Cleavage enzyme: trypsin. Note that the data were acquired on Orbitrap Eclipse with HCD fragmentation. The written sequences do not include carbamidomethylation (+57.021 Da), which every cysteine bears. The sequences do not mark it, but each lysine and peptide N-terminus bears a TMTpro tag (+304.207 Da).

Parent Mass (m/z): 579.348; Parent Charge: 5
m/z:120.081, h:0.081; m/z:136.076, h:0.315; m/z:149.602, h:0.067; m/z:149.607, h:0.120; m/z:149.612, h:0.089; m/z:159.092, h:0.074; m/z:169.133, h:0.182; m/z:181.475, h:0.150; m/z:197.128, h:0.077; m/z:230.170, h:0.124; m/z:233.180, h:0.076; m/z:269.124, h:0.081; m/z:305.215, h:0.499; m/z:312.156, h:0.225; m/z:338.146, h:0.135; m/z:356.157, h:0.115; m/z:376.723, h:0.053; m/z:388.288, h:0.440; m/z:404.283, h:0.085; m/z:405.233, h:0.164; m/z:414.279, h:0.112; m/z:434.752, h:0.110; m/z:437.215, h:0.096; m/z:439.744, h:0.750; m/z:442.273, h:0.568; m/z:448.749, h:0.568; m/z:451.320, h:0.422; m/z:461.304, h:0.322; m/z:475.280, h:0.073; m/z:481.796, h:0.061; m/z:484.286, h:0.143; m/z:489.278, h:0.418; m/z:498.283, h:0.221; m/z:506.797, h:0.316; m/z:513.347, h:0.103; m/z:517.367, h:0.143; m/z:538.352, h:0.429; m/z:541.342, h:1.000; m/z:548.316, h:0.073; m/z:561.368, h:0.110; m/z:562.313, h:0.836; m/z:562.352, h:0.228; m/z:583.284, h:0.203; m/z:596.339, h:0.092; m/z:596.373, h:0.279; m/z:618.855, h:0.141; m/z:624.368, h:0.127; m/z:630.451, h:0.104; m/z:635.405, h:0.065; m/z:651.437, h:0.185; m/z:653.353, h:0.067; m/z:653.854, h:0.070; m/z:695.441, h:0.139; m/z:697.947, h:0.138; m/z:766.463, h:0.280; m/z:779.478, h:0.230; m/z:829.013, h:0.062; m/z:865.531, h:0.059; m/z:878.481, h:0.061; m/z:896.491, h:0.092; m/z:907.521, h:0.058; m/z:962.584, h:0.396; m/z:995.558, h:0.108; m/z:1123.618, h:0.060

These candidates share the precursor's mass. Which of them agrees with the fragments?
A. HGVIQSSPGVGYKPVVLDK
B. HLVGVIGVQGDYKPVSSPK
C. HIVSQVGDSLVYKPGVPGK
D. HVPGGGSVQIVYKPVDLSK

The answer is D, HVPGGGSVQIVYKPVDLSK. Ion types: b and y; matched: 2 for A, 4 for B, 2 for C and 21 for D.

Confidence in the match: firm
Peak labels:
ion	m/z
immonium Y	136.076
internal-VP-CO	169.133
internal-VP	197.128
internal-PGGG	269.124
tag ion	305.215
internal-PVD	312.156
internal-PGGGS	356.157
b5++	376.723
b6++	405.233
a1	414.279
b7-H2O++	439.744
b1	442.273
b7++	448.749
y1	451.320
y6++	481.796
b8-H2O++	489.278
b8++	498.283
a2	513.347
y2	538.352
b2	541.342
b9++	562.313
internal-YK	596.373
b10++	618.855
y3	651.437
internal-VYK	695.441
y7++	697.947
y4	766.463
y8++	779.478
y9++	829.013
y5	865.531
b7-H2O	878.481
b7	896.491
y6	962.584
b8	995.558
b9	1123.618